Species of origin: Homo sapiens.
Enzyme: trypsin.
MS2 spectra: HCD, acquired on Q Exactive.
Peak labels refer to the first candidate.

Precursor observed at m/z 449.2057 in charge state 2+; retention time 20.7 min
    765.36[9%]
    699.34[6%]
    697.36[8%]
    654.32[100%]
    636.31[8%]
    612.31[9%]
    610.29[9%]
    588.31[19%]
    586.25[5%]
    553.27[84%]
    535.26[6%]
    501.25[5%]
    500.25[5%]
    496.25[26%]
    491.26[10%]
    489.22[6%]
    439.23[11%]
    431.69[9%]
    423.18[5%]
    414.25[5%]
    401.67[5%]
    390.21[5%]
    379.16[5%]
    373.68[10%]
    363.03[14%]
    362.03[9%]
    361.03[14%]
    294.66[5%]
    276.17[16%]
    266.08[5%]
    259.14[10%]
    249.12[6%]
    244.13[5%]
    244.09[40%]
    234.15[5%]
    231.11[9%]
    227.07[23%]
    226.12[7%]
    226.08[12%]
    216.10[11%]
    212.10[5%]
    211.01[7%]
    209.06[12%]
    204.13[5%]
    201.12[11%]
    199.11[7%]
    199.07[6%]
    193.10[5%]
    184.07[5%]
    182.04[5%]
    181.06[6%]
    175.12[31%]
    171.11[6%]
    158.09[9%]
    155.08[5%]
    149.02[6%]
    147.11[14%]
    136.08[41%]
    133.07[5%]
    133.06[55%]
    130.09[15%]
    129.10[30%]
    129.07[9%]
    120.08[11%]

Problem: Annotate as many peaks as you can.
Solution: y1 +R at 175.12, y2 +T at 276.17, y3 +Y at 439.23, y4 +G at 496.25, y5 +G at 553.27, y6 +T at 654.32, b2 +DQ at 244.09, y1-17 at 158.09, y2-17 at 259.14, y5-18 at 535.26, y6-18 at 636.31, y7-17 at 765.36, b2-18 at 226.08, b2-17 at 227.07, a2 at 216.10, internal TGGY at 379.16, imm. Y at 136.08

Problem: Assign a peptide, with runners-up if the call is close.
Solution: {"DQTGGYTR": 0.99}

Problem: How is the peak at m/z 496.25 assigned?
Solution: The signal at m/z 496.25 corresponds to y4, namely the last 4 residues (GYTR), charge 1+.